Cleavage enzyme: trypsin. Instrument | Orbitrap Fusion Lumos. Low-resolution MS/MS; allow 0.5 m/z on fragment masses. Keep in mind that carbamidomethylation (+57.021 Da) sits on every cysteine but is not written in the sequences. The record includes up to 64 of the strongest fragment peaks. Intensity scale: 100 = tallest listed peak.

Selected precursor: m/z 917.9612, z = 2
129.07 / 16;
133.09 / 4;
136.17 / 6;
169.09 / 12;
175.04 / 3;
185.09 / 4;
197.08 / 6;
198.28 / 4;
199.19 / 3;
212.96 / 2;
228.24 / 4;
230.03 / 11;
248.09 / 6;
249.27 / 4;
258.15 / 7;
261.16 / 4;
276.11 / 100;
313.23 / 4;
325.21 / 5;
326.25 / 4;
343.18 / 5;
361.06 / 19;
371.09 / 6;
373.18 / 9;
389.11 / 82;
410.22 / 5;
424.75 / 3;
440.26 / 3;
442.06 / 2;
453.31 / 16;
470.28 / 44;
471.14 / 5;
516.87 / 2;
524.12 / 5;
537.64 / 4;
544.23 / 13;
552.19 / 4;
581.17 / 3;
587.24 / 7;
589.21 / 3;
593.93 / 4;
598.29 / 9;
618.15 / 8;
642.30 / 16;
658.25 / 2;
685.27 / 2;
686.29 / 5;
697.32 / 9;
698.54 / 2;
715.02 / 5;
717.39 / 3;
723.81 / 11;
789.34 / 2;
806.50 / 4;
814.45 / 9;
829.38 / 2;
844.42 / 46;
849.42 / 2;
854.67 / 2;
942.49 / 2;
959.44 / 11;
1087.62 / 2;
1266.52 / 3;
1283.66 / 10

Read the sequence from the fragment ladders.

Precursor m/z 917.9612 at 2+ works out to 1833.908 Da neutral mass.

From a start of water plus a proton (19.018), the y ions read from the C-terminal end:
y1 175.04: +156.02 = R
y2 276.11: +101.07 = T
y3 373.18: +97.07 = P
y4 470.28: +97.10 = P
y5 598.29: +128.01 = K/Q
y6 697.32: +99.03 = V
y7 844.42: +147.10 = F
y8 959.44: +115.02 = D
y9 1087.62: +128.18 = K/Q
y11 1283.66: +196.04 = a gap that may be P + V (this step gives no order)
Remainder from the last y ion to MH+: 551.26 = unidentified residues

b series | from N-terminus | start H+ (1.007):
b(n) 389.11: +388.10 = unidentified residues
b(n) 552.19: +163.08 = Y

These steps get as far as [388.10]Y[196.04](K/Q)DFV(K/Q)PPTR, leaving the gaps open.

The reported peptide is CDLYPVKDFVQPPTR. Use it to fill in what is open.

Gap 388.10 -> C[Carbamidomethyl]DL (388.142)
Gap 196.04 -> PV (196.121)
Total: 1833.908 Da calculated, 1833.908 Da from the precursor.

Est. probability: 0.95
Assignments:
276.11 → y2
389.11 → b3
844.42 → y7
470.28 → y4
361.06 → a3
453.31 → y4-NH3
642.30 → y11^2
544.23 → y9^2
723.81 → y12^2
959.44 → y8
1283.66 → y11
697.32 → y6
598.29 → y5
373.18 → y3
136.17 → Imm-Y
371.09 → b3-H2O
248.09 → a2
524.12 → a4
471.14 → y4 isotope
133.09 → a1
552.19 → b4
593.93 → y10^2
175.04 → y1
581.17 → y5-NH3
1087.62 → y9
942.49 → y8-NH3